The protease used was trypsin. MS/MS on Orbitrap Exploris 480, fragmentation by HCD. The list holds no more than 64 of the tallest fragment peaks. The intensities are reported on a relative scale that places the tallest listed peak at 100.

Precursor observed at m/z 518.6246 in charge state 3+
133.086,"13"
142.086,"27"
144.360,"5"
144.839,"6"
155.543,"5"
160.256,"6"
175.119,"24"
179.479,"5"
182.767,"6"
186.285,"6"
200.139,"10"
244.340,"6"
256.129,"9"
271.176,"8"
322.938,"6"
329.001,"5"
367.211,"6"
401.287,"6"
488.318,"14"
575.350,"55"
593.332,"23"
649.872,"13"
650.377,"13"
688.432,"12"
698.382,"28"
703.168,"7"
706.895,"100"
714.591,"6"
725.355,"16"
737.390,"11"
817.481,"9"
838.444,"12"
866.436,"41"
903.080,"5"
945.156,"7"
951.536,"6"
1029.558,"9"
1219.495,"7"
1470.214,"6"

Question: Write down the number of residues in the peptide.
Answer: Number of residues: 13.

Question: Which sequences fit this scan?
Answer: (+42.01)-VNIRPDEISSIIR
Posterior probability: 0.99

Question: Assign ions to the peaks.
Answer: 175.119: y1; 401.287: y3; 488.318: y4; 575.350: y5; 688.432: y6; 817.481: y7; 1029.558: y9; 593.332: y10 2+; 649.872: y11 2+; 706.895: y12 2+; 142.086: b1; 256.129: b2; 737.390: b6; 866.436: b7; 271.176: y2-NH3; 698.382: y12-NH3 2+; 838.444: a7; 650.377: y11 2+ M+1